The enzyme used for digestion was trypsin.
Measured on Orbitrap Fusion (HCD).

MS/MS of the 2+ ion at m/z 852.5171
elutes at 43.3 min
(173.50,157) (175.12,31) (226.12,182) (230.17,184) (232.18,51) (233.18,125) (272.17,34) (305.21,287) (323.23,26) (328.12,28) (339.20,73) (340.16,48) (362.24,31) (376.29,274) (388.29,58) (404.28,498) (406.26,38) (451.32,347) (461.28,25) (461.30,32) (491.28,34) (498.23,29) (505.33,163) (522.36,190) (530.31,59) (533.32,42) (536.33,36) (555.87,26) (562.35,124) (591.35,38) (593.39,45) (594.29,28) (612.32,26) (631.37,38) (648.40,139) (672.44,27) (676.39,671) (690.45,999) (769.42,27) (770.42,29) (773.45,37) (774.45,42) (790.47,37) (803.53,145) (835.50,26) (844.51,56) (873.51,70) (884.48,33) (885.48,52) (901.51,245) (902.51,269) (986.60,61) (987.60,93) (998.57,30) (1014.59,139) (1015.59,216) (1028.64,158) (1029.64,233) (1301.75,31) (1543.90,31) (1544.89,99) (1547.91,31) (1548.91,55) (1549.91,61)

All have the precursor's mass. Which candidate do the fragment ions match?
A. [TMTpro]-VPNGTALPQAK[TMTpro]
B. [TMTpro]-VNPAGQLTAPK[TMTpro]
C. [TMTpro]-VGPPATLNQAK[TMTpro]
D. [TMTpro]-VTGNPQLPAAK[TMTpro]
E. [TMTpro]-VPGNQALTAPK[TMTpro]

Answer: D

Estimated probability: 99%
Fragment assignments:
226.12: int(PQ)
305.21: tag ion
339.20: int(PQL)
340.16: int(NPQ)
376.29: a(1)
404.28: b(1)
451.32: y(1)
505.33: b(2)
522.36: y(2)
562.35: b(3)
593.39: y(3)
648.40: a(4)
672.44: y(4)-H2O
676.39: b(4)
690.45: y(4)
773.45: b(5)
803.53: y(5)
873.51: a(6)
884.48: b(6)-NH3
901.51: b(6)
902.51: b(6) isotope
986.60: a(7)
1014.59: b(7)
1028.64: y(7)